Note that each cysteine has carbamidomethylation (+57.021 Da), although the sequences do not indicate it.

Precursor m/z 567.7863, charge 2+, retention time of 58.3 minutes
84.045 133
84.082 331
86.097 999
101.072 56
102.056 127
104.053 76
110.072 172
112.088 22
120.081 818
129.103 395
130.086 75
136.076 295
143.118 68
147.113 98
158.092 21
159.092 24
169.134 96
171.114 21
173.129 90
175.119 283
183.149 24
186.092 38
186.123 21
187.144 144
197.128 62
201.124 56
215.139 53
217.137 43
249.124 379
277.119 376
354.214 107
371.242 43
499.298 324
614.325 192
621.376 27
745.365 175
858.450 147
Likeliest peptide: FELMDGAPVR
Confidence in the match: 99%
Elemental formula: C50H79N13O15S; Theoretical neutral mass: 1133.5539 Da; Error: +3.6 ppm; Intensity explained: 68%; Bond coverage: 6 of 9; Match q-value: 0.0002; Protein match: Vacuolar protein sorting-associated protein 26A (VPS26A, Q9FJD0); Protein positions: 233-242; Taxon: Arabidopsis thaliana; Precursor neutral mass: 1133.558 Da
Peak labels: 175.12 is y1+, 371.24 is y3+, 499.30 is y5+, 614.33 is y6+, 745.37 is y7+, 858.45 is y8+, 277.12 is b2+, 158.09 is y1-NH3+, 354.21 is y3-NH3+, 249.12 is a2+, 169.13 is internal-PV-CO, 197.13 is internal-PV, 84.05 is immonium E-H2O, 86.10 is immonium L/I, 102.06 is immonium E, 104.05 is immonium M, 112.09 is immonium R-NH3, 120.08 is immonium F

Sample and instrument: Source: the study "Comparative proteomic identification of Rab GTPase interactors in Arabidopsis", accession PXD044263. Taxon: Arabidopsis thaliana. Conditions of this sample: strain: Col-0; material: roots; treatment: naphthyl acetic acid; dose: 5 µM; time: 3 days after treatment (17 days growth); medium: 0.3x Murashige and Skoog, 1% sucrose, liquid; extract: anti-GFP co-immunoprecipitation of crosslinked microsomes. Digest: trypsin. The mass spectrometer was Q Exactive.